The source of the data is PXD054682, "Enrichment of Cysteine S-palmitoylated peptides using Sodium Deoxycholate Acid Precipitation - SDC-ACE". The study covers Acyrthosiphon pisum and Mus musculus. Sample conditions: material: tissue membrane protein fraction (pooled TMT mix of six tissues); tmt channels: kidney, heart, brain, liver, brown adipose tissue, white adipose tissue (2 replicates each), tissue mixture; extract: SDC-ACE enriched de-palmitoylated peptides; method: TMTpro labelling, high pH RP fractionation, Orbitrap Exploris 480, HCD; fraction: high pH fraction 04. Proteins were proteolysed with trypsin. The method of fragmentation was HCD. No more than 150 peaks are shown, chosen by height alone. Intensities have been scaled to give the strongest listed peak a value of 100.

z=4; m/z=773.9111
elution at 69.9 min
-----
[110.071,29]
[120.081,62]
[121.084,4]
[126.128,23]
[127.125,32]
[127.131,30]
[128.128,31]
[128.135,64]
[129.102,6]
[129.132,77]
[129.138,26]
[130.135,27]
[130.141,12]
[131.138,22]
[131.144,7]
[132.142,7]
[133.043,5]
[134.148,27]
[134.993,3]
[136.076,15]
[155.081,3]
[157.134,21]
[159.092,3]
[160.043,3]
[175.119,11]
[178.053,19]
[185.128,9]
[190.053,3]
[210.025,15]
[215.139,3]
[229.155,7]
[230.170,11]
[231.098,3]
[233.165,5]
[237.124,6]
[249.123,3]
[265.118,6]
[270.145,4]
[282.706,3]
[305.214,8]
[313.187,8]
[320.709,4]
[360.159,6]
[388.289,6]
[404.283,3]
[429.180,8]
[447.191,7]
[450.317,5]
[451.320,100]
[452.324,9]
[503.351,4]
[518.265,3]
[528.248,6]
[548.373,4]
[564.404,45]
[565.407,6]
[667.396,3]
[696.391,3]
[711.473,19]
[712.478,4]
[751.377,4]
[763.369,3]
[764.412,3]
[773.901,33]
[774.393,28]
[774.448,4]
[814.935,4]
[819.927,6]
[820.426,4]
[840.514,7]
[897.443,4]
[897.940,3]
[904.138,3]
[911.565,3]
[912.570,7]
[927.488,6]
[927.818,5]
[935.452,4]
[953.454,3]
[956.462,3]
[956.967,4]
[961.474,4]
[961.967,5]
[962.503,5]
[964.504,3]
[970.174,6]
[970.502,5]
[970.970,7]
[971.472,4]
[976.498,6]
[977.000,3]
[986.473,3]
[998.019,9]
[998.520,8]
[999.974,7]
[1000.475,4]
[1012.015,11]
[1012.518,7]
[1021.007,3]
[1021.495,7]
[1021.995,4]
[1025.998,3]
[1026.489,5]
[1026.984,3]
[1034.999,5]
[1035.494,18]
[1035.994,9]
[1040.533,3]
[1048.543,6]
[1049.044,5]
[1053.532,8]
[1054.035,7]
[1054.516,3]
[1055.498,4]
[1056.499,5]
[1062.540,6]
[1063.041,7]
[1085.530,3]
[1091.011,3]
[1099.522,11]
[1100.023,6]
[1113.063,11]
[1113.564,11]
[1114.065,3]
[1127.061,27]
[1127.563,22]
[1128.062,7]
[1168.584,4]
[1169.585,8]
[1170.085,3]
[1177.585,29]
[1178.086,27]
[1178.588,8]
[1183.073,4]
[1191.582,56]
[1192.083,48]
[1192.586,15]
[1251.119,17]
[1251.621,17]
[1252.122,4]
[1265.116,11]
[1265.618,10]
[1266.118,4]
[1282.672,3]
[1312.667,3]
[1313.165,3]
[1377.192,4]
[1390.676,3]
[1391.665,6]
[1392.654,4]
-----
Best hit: ALQASALNAWRGQRDNAGAATEEFIK(tmtpro) 90%
Mods: a TMTpro tag on K26 | Elemental formula: C128[13C]7H215N39[15N]2O42 | Precursor mass error: +0.9 ppm | Matched intensity: 59% | Protein: Fructose-bisphosphate aldolase C (Aldoc, P05063) | Species: Mus musculus | Measured neutral mass: 3091.615 Da | Residues whose order the peaks leave open: A1-L2, A4-G12, Q13-D15, N16-A19
Fragment ions:
120.081 → Imm-F
121.084 → Imm-F+i
126.128 → reporter
127.125 → reporter
127.131 → reporter
128.128 → reporter
128.135 → reporter
129.132 → reporter
129.138 → reporter
130.135 → reporter
130.141 → reporter
131.138 → reporter
131.144 → reporter
132.142 → reporter
134.148 → reporter
157.134 → a2
159.092 → Imm-W
185.128 → b2
231.098 → internal-TE
282.706 → y2^2
305.214 → cleaved tag
313.187 → b3
451.320 → y1
452.324 → y1+i
564.404 → y2
565.407 → y2+i
711.473 → y3
712.478 → y3+i
819.927 → b15^2
820.426 → b15^2+i
840.514 → y4
927.488 → y14^2
970.174 → y24^3
970.502 → y24^3+i
976.498 → b19^2
977.000 → b19^2+i
1012.015 → b20^2
1012.518 → b20^2+i
1053.532 → b21-H2O^2
1054.035 → b21-H2O^2+i
1062.540 → b21^2
1063.041 → b21^2+i
1127.061 → b22^2
1127.563 → b22^2+i
1128.062 → b22^2+2i
1191.582 → b23^2
1192.083 → b23^2+i
1192.586 → b23^2+2i
1265.116 → b24^2
1265.618 → b24^2+i
1266.118 → b24^2+2i